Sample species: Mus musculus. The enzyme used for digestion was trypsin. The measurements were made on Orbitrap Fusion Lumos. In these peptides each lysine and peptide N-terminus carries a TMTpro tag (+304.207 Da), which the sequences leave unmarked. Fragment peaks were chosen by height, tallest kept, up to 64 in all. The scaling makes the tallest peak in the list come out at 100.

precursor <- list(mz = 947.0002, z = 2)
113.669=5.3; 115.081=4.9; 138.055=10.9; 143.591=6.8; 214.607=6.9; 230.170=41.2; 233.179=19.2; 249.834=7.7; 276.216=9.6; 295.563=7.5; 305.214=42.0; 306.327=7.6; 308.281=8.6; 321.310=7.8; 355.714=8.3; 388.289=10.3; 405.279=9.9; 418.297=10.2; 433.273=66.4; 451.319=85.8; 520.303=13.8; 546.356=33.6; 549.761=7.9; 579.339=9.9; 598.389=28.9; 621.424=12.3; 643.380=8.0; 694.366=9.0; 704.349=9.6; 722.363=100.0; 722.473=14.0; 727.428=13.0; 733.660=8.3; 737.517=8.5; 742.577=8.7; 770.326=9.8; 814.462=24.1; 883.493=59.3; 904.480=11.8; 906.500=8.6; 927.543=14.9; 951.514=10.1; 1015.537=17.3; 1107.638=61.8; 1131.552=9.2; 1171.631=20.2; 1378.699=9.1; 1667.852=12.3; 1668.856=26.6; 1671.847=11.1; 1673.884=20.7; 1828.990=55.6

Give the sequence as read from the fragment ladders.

The precursor's neutral mass is 1891.986 Da, given m/z 947.0002 and charge 2+.

y-ion series, C-terminus onward, starting at 19.018 (water plus a proton):
y1 451.319: +432.301 = K(+304.21)
y2 598.389: +147.070 = F
y3 727.428: +129.039 = E
y4 814.462: +87.034 = S
y5 927.543: +113.081 = L/I
y7 1171.631: +244.088 = a gap, perhaps D + E, or M(+15.99) + P
The last y ion falls 721.36 short of MH+, which corresponds to residues not identified by this step

Beginning at a proton (1.007), read the b ions from the N-terminus:
b1 433.273: +432.266 = Q with the terminal +304.21
b2 520.303: +87.030 = S
b4 722.363: +202.060 = a gap, perhaps A + M, or C + V, or D + S

So far the sequence reads QS<202.060><244.088>LSEFK, with masses in place of the unread parts. L = Leu or Ile.

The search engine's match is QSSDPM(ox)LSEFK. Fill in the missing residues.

- SD: calculated 202.059, observed 202.060
- PM(ox): calculated 244.088, observed 244.088
The whole peptide comes to 1891.985 Da, against 1891.986 measured.

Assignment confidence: confident, 99%
Ion assignments: b4 = 722.363, y1 = 451.319, b1 = 433.273, y7-CH4SO = 1107.638, tag ion = 305.214, y2 = 598.389, y4 = 814.462, y7 = 1171.631, b7-CH4SO = 1015.537, y5 = 927.543, b2 = 520.303, y3 = 727.428, a3 = 579.339, a1 = 405.279, b4-H2O = 704.349, a4 = 694.366